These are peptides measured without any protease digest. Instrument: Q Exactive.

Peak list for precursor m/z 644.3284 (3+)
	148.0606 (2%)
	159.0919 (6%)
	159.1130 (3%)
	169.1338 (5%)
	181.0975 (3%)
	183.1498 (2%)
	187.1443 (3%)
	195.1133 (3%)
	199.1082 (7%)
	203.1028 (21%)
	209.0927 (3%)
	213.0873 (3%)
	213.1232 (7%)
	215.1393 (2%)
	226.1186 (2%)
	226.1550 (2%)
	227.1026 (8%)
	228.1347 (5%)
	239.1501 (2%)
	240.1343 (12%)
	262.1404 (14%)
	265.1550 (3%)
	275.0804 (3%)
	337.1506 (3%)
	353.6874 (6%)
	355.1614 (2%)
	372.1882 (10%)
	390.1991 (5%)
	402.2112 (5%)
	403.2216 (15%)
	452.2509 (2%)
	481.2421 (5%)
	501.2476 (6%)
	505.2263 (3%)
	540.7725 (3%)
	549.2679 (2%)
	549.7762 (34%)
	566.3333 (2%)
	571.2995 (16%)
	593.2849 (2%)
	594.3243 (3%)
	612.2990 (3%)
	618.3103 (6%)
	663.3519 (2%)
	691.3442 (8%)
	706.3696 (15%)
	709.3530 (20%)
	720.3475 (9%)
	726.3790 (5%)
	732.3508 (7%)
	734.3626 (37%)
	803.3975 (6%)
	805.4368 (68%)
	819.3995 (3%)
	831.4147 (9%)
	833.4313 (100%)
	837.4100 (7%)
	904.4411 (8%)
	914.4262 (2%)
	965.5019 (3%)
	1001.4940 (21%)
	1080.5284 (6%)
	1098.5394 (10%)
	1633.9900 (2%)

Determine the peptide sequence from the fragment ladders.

The precursor appears at m/z 644.3284 with charge 3+; its neutral mass is 1929.963 Da.

The y ions, taken from the C-terminus, build up from water plus a proton (19.018):
y2 262.1404: +243.1226 = a gap, perhaps D + K, or R + S
y3 390.1991: +128.0587 = Q
y4 505.2263: +115.0272 = D
y5 618.3103: +113.0840 = L/I
y6 732.3508: +114.0405 = N
y7 803.3975: +71.0467 = A
y8 904.4411: +101.0436 = T
y9 1001.4940: +97.0529 = P
y10 1098.5394: +97.0454 = P
End of the y ladder to MH+: 832.43 = a stretch that the mass alone does not identify

b series (read from the N-terminus; start 1.007, a proton):
b 571.2995: +570.2922 = a stretch that the mass alone does not identify
b 734.3626: +163.0631 = Y
b 833.4313: +99.0687 = V

Together the steps give {570.2922}YVPPTANLDQ{243.1226}, with each open stretch written as its mass. Leu and Ile weigh the same, so both are written L.

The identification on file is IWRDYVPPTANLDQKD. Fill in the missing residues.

570.2922: IWRD, 570.291 by calculation
243.1226: KD, 243.122 by calculation
Its calculated mass is 1929.958 Da, and the precursor gives 1929.963.

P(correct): 0.99
Fragment ions: 262.1404 -> y2, 390.1991 -> y3, 505.2263 -> y4, 618.3103 -> y5, 732.3508 -> y6, 803.3975 -> y7, 904.4411 -> y8, 1001.4940 -> y9, 501.2476 -> y9^2, 1098.5394 -> y10, 549.7762 -> y10^2, 571.2995 -> b4, 734.3626 -> b5, 833.4313 -> b6, 372.1882 -> y3-H2O, 1080.5284 -> y10-H2O, 540.7725 -> y10-H2O^2, 706.3696 -> a5, 805.4368 -> a6, 181.0975 -> internal PT-H2O, 195.1133 -> internal PP, 199.1082 -> internal PT, 228.1347 -> internal NL, 481.2421 -> internal PPTAN, 594.3243 -> internal PPTANL, 612.2990 -> internal PTANLD, 159.0919 -> imm. W